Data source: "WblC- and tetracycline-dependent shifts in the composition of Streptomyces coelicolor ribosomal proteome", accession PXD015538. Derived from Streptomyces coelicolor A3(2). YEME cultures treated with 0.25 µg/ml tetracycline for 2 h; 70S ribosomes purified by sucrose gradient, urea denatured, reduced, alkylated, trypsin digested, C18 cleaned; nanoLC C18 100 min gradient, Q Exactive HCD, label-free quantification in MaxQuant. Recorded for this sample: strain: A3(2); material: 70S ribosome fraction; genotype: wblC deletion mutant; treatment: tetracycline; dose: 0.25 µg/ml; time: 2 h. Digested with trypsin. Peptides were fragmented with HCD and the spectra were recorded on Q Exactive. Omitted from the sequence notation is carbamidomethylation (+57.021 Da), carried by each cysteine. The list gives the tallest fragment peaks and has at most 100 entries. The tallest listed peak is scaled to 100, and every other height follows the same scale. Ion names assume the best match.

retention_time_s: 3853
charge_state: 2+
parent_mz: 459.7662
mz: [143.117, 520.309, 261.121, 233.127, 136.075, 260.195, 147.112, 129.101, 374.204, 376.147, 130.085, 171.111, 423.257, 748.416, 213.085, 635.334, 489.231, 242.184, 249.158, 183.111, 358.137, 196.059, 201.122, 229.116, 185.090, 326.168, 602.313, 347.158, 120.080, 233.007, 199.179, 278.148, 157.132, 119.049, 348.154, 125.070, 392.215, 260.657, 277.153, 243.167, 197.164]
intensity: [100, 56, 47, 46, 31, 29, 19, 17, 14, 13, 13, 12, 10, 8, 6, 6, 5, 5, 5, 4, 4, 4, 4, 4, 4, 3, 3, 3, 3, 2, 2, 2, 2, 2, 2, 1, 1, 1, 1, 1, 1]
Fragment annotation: y1 +K 147.112, y2 +L 260.195, y3 +Y 423.257, y4 +P 520.309, y4(2+) 260.657, y5 +D 635.334, y6 +L 748.416, b2 +GL 171.111, y1-H2O 129.101, y1-NH3 130.085, y2-H2O 242.184, y2-NH3 243.167, a2 143.117, internal DP-CO 185.090, internal LD-CO 201.122, internal DP 213.085, internal LD 229.116, internal PY-CO 233.127, internal YL-CO 249.158, internal PY 261.121, internal YL 277.153, internal LDP 326.168, internal PYL 374.204, internal DPY 376.147, internal LDPY 489.231, Y immonium 136.075
Rank 1: GLLDPYLK (99%)
Mods: none | Formula: C44H71N9O12 | Monoisotopic mass: 917.5222 Da | Bonds covered: 6 of 7 | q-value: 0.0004 | Measured neutral mass: 917.518 Da | Residues the ladder does not order: G1-L2